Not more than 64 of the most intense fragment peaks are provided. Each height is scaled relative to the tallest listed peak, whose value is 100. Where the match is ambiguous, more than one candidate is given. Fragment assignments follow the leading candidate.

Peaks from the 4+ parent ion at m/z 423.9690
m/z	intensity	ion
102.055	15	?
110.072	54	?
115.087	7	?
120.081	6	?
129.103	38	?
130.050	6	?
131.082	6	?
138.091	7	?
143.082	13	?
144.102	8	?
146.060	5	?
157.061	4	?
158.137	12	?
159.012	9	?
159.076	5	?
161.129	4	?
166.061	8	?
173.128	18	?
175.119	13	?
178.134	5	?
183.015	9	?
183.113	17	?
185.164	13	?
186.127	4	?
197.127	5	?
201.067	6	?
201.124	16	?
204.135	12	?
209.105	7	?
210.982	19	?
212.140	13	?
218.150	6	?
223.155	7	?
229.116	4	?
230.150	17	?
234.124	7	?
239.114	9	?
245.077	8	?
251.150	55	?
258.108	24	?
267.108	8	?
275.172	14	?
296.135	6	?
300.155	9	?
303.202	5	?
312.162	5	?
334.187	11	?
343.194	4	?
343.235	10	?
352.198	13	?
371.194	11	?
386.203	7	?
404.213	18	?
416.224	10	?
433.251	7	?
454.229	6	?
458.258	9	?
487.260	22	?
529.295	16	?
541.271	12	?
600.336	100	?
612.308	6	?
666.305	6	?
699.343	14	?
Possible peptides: no peptide assigned

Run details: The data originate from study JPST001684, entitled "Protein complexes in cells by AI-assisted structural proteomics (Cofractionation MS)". In terms of species, the sample is from Bacillus subtilis subsp. subtilis str. 168. Recorded for this sample: strain: 168. Protease used: trypsin. MS/MS acquired on Q Exactive.